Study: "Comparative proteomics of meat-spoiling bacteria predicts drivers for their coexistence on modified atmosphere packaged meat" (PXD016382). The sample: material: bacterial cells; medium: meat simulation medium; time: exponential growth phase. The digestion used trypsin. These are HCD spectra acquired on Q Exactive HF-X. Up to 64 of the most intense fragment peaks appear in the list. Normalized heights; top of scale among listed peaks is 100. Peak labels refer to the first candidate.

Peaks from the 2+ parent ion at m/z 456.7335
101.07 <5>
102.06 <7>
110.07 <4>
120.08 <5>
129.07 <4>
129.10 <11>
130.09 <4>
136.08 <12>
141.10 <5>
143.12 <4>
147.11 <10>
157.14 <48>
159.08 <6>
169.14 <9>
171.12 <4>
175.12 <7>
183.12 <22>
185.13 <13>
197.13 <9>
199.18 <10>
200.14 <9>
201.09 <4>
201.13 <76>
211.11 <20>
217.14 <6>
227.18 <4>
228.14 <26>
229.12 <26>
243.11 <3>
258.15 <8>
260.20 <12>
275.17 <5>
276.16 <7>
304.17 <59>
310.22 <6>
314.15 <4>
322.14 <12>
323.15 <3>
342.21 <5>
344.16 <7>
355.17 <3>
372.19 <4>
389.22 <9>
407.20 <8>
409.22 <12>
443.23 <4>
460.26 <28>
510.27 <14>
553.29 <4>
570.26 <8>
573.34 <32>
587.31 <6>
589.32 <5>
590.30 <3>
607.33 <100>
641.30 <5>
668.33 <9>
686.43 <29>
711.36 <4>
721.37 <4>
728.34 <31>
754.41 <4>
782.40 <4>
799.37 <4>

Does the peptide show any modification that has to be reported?
None.

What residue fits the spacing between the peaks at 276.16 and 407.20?
Taking the difference yields 131.04, in agreement with methionine (M), residue mass 131.04.

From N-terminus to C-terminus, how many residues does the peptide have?
8 residues in total.

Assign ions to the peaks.
y(1)+ +K at 147.11, y(2)+ +E at 276.16, y(3)+ +M at 407.20, y(4)+ +Y at 570.26, y(5)+ +A at 641.30, y(6)+ +S at 728.34, b(2)+ +AL at 185.13, y(1)-H2O+ at 129.10, y(1)-NH3+ at 130.09, y(2)-H2O+ at 258.15, a(2)+ at 157.14, E immonium at 102.06, Y immonium at 136.08

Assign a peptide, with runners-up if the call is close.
{"ALSAYMEK": 0.99}